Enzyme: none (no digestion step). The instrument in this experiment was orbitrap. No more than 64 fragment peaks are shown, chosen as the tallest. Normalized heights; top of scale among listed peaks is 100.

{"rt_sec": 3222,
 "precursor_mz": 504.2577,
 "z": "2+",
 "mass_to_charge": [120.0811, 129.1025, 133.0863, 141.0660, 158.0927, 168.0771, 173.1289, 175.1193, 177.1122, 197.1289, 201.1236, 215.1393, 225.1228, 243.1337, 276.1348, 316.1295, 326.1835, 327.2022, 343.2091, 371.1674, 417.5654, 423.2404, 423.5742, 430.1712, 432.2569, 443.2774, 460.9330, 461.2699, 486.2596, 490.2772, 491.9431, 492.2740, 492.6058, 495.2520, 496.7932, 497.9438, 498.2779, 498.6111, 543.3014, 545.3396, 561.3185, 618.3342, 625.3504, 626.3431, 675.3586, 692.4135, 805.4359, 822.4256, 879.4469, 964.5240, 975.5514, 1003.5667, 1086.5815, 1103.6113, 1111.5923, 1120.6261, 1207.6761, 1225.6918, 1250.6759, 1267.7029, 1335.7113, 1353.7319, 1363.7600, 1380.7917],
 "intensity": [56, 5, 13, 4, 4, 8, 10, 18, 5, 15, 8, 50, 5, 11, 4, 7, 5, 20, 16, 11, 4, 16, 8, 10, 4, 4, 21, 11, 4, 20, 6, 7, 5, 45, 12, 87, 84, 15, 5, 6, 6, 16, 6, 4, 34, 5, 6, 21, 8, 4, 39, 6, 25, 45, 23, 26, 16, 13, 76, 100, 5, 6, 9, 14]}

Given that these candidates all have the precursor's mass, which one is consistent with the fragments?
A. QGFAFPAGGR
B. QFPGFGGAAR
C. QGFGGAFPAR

Option: C; peptide: QGFGGAFPAR. b and y ions with a match: 4 for A, 3 for B and 8 for C.

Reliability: 0.99
Peaks accounted for: 120.0811 -> Imm-F | 158.0927 -> a2 | 168.0771 -> b2-H2O | 175.1193 -> y1 | 276.1348 -> internal GAF | 316.1295 -> b3-NH3 | 326.1835 -> y3-NH3 | 343.2091 -> y3 | 430.1712 -> b5-NH3 | 490.2772 -> y4 | 495.2520 -> precursor-H2O 2+ | 561.3185 -> y5 | 618.3342 -> y6 | 675.3586 -> y7 | 822.4256 -> y8 | 879.4469 -> y9